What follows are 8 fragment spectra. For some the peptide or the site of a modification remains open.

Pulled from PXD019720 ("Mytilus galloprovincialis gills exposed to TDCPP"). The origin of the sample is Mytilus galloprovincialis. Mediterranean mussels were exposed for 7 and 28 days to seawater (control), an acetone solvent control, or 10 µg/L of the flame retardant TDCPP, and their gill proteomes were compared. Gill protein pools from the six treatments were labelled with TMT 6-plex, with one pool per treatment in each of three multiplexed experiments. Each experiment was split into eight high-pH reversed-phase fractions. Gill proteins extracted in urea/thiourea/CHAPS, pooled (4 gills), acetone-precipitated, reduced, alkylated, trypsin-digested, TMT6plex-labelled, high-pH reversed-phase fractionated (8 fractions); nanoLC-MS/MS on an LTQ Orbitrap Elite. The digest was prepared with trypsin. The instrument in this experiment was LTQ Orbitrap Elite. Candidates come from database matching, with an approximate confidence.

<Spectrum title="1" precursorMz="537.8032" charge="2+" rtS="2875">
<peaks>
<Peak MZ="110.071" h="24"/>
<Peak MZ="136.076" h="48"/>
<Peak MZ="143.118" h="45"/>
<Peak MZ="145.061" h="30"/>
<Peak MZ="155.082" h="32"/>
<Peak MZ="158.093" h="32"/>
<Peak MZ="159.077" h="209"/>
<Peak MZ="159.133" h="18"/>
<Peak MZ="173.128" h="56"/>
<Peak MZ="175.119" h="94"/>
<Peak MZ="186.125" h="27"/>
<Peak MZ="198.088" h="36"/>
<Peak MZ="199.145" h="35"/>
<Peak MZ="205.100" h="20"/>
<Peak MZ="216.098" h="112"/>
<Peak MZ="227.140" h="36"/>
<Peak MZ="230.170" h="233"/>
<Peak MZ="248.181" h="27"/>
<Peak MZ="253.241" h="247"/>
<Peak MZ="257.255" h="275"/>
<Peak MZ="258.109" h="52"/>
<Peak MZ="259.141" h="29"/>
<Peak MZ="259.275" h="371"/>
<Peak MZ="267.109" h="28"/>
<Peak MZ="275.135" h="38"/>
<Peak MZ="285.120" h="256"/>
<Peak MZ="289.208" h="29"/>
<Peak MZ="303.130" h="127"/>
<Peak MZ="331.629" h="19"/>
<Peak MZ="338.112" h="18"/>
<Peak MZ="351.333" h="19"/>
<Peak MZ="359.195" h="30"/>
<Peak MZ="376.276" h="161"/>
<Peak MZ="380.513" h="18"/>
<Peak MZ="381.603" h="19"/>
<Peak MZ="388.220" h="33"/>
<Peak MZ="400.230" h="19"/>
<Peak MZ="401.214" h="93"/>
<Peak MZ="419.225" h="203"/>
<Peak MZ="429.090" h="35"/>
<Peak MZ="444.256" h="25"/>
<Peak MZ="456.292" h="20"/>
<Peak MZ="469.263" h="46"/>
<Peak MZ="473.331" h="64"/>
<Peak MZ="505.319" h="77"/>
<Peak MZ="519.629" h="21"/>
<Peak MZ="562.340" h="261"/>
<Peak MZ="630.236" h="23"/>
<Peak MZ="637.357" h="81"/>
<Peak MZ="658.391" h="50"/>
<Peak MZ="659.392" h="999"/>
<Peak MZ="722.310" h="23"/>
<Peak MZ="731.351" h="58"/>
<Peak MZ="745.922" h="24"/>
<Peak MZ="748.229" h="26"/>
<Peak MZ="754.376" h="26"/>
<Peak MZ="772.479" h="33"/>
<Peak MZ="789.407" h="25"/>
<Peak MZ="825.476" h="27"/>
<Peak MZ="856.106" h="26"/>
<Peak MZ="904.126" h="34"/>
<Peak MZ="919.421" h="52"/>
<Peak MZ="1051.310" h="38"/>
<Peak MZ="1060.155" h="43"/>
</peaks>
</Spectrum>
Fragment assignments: 376.276 = y1 +K[TMT6plex], 505.319 = y2 +E, 562.340 = y3 +G, 659.392 = y4 +P, 772.479 = y5 +I, 159.077 = b2 +SA, 216.098 = b3 +G, 303.130 = b4 +S, 198.088 = b3-H2O, 285.120 = b4-H2O, 275.135 = a4, 145.061 = int(GS), 155.082 = int(PG), 230.170 = cleaved tag
Match: SAGSIPGEK[TMT6plex] [almost certain]
Modifications: a TMT 6/10/11-plex tag on K9; Share of listed intensity explained: 49%; Order taken from the database: S1-A2

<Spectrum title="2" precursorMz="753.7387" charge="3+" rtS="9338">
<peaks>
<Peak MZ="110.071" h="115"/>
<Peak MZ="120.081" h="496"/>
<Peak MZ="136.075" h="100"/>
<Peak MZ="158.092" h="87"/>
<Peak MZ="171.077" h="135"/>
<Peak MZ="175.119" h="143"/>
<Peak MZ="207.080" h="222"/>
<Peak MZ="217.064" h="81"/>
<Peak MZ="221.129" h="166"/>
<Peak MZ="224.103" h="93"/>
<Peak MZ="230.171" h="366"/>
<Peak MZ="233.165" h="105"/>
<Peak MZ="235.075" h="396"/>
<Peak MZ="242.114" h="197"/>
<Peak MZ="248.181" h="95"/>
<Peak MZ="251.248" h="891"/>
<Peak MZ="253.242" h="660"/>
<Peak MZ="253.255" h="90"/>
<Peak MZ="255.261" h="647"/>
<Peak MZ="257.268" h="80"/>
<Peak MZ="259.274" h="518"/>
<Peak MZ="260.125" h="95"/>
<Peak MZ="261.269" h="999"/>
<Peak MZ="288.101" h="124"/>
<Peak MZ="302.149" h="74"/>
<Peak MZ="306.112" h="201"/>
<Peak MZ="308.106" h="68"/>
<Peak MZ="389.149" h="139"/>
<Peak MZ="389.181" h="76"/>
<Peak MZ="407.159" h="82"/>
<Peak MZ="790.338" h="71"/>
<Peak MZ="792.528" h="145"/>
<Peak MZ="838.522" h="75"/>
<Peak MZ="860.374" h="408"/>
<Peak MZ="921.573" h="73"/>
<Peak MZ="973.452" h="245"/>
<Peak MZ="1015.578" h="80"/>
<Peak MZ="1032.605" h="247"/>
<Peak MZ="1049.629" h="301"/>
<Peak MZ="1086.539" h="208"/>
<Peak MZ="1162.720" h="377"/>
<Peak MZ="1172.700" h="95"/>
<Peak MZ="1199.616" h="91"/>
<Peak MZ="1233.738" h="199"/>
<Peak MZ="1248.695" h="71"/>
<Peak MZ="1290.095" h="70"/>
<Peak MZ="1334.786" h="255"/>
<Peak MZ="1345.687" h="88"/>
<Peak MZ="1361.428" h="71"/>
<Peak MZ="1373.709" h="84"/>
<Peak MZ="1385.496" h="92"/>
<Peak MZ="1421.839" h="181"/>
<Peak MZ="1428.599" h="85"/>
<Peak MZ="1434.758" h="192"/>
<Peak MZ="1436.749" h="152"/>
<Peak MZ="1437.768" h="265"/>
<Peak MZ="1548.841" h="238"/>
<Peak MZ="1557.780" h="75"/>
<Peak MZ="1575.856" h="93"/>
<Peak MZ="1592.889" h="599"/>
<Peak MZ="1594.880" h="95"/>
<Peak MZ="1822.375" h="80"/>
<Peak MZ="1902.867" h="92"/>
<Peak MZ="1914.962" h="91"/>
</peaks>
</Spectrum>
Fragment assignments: 175.119 = y1 +R, 792.528 = y4 +LFK[TMT6plex], 921.573 = y5 +E, 1049.629 = y6 +Q, 1162.720 = y7 +I, 1233.738 = y8 +A, 1334.786 = y9 +T, 1421.839 = y10 +S, 1592.889 = y12 +GN, 235.075 = b2 +M[Oxidation]S, 306.112 = b3 +A, 407.159 = b4 +T, 158.092 = y1-NH3, 1032.605 = y6-NH3, 1575.856 = y12-NH3, 171.077 = b2-CH4SO, 217.064 = b2-H2O, 242.114 = b3-CH4SO, 288.101 = b3-H2O, 389.149 = b4-H2O, 207.080 = a2, 260.125 = int(SAT), 120.081 = imm(F), 230.171 = cleaved tag
Match: M[Oxidation]SATFIGNSTAIQELFK[TMT6plex]R [about even]; alternatively M[Oxidation]SATFIGNSTAIQEIFK[TMT6plex]R [about even]

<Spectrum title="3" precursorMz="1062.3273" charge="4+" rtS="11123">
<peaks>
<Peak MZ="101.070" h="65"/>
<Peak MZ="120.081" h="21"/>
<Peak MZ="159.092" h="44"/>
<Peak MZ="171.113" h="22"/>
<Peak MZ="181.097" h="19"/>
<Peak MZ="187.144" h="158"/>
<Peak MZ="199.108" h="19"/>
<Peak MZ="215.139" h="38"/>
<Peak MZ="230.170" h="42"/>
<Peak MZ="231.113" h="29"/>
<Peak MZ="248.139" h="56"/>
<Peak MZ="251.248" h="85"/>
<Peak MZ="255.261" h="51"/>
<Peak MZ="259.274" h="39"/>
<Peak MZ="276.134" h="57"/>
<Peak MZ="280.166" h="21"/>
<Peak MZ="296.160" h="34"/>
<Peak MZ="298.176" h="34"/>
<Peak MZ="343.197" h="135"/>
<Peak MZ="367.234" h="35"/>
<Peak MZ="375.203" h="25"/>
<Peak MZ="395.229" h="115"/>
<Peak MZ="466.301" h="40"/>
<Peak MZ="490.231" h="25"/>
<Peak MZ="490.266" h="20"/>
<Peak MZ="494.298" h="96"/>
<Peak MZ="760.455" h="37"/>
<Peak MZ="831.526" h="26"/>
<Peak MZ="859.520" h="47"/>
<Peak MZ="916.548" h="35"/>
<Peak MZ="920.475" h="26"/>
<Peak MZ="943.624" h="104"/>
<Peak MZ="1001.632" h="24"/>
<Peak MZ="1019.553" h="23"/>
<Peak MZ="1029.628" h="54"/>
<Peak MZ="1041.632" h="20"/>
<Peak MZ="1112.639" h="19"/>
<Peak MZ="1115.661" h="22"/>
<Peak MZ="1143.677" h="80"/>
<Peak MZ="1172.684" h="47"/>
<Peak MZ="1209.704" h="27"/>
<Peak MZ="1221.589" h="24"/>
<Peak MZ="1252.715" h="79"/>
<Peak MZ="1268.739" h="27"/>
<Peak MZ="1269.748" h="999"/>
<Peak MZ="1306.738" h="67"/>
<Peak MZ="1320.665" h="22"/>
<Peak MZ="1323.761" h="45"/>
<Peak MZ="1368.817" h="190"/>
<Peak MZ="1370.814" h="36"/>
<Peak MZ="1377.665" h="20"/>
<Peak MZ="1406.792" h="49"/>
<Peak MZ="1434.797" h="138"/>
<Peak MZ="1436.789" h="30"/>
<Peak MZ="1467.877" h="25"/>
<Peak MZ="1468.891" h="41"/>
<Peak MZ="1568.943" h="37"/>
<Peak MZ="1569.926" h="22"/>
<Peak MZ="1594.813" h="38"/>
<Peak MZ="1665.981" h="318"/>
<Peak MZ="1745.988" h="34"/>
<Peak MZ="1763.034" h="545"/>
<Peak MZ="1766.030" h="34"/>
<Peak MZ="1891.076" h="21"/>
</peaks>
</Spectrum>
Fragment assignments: 943.624 = y6, 1115.661 = y8 +GD, 1172.684 = y9 +G, 1269.748 = y10 +P, 1368.817 = y11 +V, 1467.877 = y12 +V, 1568.943 = y13 +T, 1665.981 = y14 +P, 1763.034 = y15 +P, 1891.076 = y16 +Q, 215.139 = b2 +TI, 343.197 = b3 +Q, 490.266 = b4 +F, 1594.813 = b27++, 1041.632 = y7-NH3, 1252.715 = y10-NH3, 1745.988 = y15-NH3, 187.144 = a2, 171.113 = int(GI), 181.097 = int(PT-H2O), 199.108 = int(PT), 248.139 = int(QF-CO), 276.134 = int(QF), 280.166 = int(PTV-H2O), 296.160 = int(PPT), 298.176 = int(PTV), 375.203 = int(QFV), 395.229 = int(PPTV), 490.231 = int(QFVD), 494.298 = int(PPTVV), 760.455 = int(PTGFK[TMT6plex]), 859.520 = int(PTGFK[TMT6plex]V), 101.070 = imm(Q), 120.081 = imm(F), 159.092 = imm(W), 230.170 = cleaved tag, 1468.891 = y12 M+1
Match: TIQFVDWC[Carbamidomethyl]PTGFK[TMT6plex]VGINYQPPTVVPGGDLAK[TMT6plex]VQR [highly likely]
Modifications: carbamidomethylation on C8, a TMT 6/10/11-plex tag on K13 and a TMT 6/10/11-plex tag on K31; Share of listed intensity explained: 77%; Order taken from the database: T1-I2, V5-Y18, L29-R34

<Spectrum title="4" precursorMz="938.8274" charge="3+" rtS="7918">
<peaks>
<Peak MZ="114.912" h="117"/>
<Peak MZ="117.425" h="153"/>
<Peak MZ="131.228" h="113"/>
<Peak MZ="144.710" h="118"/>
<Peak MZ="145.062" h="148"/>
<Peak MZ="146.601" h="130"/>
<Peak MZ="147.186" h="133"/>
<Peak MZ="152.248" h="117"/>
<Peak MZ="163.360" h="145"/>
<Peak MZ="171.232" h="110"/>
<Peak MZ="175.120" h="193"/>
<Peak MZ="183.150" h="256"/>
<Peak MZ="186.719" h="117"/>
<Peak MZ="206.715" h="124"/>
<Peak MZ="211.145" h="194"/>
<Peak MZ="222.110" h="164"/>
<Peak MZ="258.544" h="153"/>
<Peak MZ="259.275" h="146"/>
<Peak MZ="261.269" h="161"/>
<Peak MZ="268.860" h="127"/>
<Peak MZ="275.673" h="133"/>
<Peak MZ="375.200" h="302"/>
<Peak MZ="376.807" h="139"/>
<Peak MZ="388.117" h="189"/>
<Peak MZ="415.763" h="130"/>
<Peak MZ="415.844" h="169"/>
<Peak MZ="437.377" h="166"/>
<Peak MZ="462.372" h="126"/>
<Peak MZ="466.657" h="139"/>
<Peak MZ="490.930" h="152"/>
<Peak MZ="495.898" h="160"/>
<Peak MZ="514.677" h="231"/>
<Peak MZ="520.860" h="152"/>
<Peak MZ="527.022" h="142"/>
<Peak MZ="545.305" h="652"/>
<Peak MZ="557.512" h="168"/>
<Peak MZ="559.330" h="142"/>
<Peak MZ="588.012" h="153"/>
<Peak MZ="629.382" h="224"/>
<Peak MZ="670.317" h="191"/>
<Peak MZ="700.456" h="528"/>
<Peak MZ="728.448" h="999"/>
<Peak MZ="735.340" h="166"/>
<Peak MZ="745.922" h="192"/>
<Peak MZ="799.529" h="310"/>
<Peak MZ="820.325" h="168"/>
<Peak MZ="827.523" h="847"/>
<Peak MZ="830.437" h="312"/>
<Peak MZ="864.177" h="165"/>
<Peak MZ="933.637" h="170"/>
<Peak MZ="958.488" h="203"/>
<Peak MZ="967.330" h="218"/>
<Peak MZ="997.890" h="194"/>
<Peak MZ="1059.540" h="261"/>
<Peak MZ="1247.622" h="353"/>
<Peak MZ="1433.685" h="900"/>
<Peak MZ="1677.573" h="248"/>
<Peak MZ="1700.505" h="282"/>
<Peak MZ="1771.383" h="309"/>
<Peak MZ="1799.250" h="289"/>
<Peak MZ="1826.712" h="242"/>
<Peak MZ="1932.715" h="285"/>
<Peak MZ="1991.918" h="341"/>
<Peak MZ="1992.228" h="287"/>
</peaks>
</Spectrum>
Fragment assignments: 175.120 = y1 +R, 375.200 = y3 +AE, 545.305 = y5 +GL, 830.437 = y8 +GLD, 958.488 = y9 +Q, 1059.540 = y10 +T, 1247.622 = y12 +ST, 1433.685 = y14 +GE, 629.382 = b4, 728.448 = b5 +V, 827.523 = b6 +V, 700.456 = a5, 799.529 = a6
Match: VDK[TMT6plex]GVVPLAGTDGESTTQGLDGLAER [highly likely]
Modifications: a TMT 6/10/11-plex tag on K3; Share of listed intensity explained: 40%; Species: Mytilus galloprovincialis; Order taken from the database: V1-G4, P7-D12, G13-E14, S15-T16, G19-D21, G22-L23, A24-E25

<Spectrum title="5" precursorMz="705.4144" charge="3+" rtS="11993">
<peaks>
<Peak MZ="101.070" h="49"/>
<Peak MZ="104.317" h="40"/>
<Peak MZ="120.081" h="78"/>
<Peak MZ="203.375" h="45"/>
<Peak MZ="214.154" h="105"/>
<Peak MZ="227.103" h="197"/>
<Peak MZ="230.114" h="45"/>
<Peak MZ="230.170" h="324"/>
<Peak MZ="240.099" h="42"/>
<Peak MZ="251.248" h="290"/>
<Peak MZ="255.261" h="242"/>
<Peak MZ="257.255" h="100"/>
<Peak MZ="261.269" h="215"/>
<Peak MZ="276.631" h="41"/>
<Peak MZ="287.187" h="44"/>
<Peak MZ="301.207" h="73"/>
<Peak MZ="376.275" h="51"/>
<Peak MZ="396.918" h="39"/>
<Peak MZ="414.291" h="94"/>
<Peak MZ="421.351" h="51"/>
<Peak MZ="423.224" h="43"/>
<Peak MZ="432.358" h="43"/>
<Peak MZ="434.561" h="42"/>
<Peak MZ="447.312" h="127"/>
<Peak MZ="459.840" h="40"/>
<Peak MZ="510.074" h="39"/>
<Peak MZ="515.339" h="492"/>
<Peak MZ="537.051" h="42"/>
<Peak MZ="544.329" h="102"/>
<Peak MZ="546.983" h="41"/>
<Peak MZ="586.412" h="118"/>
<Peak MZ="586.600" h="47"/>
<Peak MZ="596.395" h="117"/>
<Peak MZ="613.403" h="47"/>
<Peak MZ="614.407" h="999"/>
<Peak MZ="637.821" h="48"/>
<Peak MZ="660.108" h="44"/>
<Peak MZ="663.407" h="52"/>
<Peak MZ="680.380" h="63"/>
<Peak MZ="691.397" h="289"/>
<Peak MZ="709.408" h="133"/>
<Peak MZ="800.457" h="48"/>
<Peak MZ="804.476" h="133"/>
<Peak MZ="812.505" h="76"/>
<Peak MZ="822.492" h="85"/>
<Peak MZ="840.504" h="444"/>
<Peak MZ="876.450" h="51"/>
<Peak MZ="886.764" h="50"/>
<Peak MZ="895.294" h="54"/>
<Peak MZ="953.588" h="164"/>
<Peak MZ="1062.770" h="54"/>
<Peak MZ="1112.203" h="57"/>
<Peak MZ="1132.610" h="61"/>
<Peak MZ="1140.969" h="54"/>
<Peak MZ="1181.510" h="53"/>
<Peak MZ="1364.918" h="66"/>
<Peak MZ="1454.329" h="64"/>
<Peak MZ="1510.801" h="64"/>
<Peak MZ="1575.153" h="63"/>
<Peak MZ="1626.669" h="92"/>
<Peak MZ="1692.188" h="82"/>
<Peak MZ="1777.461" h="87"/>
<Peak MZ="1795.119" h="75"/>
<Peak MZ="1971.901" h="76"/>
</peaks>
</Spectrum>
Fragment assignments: 376.275 = y1 +K[TMT6plex], 447.312 = y2 +A, 544.329 = y3 +D[Dehydrated], 691.397 = y4 +F, 804.476 = y5 +I, 800.457 = y12++, 301.207 = b1 +[TMT6plex]-A, 414.291 = b2 +L, 515.339 = b3 +T, 614.407 = b4 +V, 840.504 = b6 +PE, 953.588 = b7 +L, 596.395 = b4-H2O, 822.492 = b6-H2O, 586.412 = a4, 812.505 = a6, 227.103 = int(PE), 230.114 = int(TQ), 101.070 = imm(Q), 120.081 = imm(F), 230.170 = cleaved tag
Match: [TMT6plex]-ALTVPELTQQIFD[Dehydrated]AK[TMT6plex] [more likely than not]; alternatively [TMT6plex]-ALTVPELT[Dehydrated]QQIFDAK[TMT6plex] [less likely]
Species: Mytilus galloprovincialis

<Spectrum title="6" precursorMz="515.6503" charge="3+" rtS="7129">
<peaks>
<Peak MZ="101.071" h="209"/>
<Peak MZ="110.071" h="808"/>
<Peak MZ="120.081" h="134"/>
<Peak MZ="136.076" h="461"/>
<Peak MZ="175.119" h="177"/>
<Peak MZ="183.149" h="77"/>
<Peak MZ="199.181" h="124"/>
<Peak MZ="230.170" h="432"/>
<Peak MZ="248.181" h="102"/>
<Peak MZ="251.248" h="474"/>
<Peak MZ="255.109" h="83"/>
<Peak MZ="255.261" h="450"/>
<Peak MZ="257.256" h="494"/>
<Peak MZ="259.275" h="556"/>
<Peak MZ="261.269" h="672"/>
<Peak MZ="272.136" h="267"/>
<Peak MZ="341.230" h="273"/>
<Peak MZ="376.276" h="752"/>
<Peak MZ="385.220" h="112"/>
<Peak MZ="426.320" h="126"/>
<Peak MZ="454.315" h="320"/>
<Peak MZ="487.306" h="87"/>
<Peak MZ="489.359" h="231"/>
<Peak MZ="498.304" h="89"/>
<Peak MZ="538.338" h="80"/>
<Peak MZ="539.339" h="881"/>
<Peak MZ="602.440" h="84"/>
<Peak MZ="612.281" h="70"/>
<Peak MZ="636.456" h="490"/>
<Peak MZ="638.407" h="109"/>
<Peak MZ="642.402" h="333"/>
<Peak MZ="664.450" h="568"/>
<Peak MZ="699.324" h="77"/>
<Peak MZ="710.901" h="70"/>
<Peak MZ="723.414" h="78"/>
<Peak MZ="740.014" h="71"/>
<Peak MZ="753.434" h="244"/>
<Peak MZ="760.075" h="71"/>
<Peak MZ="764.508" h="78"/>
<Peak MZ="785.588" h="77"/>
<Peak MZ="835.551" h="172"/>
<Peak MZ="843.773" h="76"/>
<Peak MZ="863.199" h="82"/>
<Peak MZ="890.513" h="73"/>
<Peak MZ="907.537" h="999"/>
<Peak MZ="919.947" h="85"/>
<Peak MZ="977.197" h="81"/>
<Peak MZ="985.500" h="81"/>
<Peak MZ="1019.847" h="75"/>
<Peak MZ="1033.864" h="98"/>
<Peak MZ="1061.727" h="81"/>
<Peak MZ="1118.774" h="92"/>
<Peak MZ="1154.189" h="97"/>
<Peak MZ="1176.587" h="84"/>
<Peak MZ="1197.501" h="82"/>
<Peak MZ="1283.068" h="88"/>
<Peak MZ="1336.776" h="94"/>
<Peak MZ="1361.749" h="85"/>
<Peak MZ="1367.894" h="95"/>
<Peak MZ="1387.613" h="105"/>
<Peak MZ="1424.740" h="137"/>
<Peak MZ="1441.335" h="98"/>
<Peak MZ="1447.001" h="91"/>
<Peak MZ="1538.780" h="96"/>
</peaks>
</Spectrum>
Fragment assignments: 376.276 = y1 +K[TMT6plex], 539.339 = y2 +Y, 638.407 = y3 +V, 753.434 = y4 +D, 341.230 = b3 +ALR, 454.315 = b4 +L, 664.450 = b6 +PL, 907.537 = b8 +QD, 890.513 = b8-NH3, 426.320 = a4, 636.456 = a6, 101.071 = imm(Q), 136.076 = imm(Y), 230.170 = cleaved tag
Match: ALRLPLQDVYK[TMT6plex] [almost certain]
Modifications: a TMT 6/10/11-plex tag on K11; Share of listed intensity explained: 42%; Species: Mytilus galloprovincialis; Order taken from the database: A1-R3, P5-L6

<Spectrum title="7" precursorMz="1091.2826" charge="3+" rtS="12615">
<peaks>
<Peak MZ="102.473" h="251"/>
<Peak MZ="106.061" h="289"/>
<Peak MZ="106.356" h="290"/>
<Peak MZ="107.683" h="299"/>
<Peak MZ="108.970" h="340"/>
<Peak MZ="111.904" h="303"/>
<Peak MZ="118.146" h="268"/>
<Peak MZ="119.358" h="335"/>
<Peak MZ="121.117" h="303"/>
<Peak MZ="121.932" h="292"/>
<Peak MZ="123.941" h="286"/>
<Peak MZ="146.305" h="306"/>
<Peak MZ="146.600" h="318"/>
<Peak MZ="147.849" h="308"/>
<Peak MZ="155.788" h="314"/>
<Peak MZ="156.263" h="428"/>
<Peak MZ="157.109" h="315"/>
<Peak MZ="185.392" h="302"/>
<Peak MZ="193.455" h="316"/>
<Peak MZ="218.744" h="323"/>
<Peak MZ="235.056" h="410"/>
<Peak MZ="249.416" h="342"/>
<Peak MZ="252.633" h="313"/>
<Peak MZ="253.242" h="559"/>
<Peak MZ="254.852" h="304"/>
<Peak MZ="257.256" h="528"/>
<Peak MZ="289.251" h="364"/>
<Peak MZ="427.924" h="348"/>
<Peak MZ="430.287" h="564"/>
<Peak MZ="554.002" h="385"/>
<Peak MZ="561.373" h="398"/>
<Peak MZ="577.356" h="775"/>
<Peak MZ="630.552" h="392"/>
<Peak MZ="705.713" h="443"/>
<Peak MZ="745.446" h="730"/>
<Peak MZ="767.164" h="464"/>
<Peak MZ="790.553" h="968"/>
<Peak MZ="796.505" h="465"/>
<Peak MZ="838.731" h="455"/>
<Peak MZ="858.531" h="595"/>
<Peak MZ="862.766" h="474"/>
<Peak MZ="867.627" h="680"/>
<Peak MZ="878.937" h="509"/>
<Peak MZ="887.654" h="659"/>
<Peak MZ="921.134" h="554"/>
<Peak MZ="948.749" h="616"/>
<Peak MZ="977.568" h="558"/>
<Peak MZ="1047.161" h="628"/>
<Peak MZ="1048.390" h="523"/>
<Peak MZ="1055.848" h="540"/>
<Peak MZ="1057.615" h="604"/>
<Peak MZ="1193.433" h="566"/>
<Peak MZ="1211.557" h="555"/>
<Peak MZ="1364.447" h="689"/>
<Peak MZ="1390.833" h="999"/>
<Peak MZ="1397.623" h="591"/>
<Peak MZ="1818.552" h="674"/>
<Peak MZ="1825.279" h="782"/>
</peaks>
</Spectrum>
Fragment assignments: 790.553 = y3 +GK[TMT6plex]K[TMT6plex], 1390.833 = y8, 430.287 = b2 +[TMT6plex]-IS, 577.356 = b3 +F, 745.446 = b5 +PA, 858.531 = b6 +I, 1057.615 = b8 +QA
Match: [TMT6plex]-ISFPAIQATPSFSSAFPQIFN[Deamidated]GK[TMT6plex]K[TMT6plex] [more likely than not]

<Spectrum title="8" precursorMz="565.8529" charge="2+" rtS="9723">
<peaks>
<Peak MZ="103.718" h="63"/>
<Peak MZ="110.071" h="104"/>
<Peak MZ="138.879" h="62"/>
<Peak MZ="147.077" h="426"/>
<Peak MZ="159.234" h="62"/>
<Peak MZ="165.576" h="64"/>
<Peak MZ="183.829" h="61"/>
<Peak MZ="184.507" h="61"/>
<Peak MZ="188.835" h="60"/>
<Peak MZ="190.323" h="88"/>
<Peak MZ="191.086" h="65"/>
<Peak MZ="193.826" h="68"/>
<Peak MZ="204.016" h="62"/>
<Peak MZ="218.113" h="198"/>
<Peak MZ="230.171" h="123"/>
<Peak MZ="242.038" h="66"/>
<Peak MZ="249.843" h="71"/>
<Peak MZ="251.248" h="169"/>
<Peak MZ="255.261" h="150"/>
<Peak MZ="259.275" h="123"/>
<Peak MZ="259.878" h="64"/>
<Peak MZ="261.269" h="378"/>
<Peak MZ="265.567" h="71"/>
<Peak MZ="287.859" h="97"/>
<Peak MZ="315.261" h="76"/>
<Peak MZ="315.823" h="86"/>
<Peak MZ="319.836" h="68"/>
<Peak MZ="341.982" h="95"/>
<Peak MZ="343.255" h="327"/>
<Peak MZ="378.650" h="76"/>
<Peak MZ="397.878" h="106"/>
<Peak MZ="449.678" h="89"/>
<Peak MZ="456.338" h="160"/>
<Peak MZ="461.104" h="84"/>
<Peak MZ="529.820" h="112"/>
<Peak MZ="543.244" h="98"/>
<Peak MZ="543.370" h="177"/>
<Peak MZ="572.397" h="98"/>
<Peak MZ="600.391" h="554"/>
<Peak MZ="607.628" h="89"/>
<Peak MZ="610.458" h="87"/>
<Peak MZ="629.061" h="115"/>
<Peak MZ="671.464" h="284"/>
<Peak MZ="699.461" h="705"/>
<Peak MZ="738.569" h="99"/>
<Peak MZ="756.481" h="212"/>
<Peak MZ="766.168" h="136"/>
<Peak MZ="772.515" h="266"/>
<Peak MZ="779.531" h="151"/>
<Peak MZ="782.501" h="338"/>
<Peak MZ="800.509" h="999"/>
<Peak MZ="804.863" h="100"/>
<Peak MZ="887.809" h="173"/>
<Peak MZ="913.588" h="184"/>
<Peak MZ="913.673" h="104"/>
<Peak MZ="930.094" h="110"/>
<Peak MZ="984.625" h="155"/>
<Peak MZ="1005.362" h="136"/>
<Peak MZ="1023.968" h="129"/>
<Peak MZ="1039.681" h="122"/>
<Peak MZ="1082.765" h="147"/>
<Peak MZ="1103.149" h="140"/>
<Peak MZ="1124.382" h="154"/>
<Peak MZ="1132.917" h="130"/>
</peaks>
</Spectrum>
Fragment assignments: 147.077 = y1 +Q, 218.113 = y2 +A, 343.255 = b1 +[TMT6plex]-L, 456.338 = b2 +L, 543.370 = b3 +S, 600.391 = b4 +G, 699.461 = b5 +V, 800.509 = b6 +T, 913.588 = b7 +I, 984.625 = b8 +A, 782.501 = b6-H2O, 315.261 = a1, 572.397 = a4, 671.464 = a5, 772.515 = a6, 230.171 = cleaved tag
Match: [TMT6plex]-LLSGVTIAQ [almost certain]
Modifications: a TMT 6/10/11-plex tag on the N-terminus; Share of listed intensity explained: 50%; Order taken from the database: none